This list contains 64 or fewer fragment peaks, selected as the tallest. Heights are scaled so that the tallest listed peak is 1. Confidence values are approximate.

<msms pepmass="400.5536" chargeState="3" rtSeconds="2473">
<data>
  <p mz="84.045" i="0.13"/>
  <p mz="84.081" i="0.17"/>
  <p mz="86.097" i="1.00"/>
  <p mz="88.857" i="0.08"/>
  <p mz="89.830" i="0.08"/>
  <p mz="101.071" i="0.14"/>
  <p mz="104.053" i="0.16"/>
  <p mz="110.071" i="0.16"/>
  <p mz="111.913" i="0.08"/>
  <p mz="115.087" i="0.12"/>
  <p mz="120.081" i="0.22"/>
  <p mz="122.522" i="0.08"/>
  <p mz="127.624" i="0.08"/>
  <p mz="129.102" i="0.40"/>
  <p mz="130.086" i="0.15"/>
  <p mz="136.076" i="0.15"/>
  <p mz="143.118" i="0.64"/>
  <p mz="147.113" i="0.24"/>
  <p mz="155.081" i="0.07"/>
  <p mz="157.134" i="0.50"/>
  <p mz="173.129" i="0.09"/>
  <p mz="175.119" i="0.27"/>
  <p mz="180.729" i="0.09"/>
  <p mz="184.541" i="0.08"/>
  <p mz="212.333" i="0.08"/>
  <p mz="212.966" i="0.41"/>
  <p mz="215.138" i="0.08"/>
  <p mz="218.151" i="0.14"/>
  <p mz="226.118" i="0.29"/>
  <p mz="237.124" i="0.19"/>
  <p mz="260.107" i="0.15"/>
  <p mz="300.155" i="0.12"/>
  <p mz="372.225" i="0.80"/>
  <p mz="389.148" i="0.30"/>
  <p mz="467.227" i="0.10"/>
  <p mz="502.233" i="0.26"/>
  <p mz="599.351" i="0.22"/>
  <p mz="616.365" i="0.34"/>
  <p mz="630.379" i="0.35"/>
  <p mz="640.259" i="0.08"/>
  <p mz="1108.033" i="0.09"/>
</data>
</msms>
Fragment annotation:
imm. E-H2O 84.045
imm. K-NH3 84.081
imm. L/I 86.097
imm. Q 101.071
imm. M 104.053
y1-H2O 129.102
y1-NH3 130.086
y1 147.113
b2 260.107
y3 372.225
b3 389.148
b4 502.233
y6 599.351
Sequence: MQELVGAVPQK - 99%
PTMs: none; Error: +0.8 ppm; Explained intensity: 45%; Cleavages seen: 6 of 10; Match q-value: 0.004; Species: Bos taurus; Neutral mass: 1198.639 Da; Order taken from the database: M1-Q2, G6-V8, P9-Q10

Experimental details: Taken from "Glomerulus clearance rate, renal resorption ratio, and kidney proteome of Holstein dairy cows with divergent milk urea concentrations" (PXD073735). Species: Bos taurus. Experimental condition: strain: German Holstein; material: kidney cortex and medulla; medium: total mixed ration, 15% crude protein. For digestion, trypsin was used. MS/MS acquired on Q Exactive HF.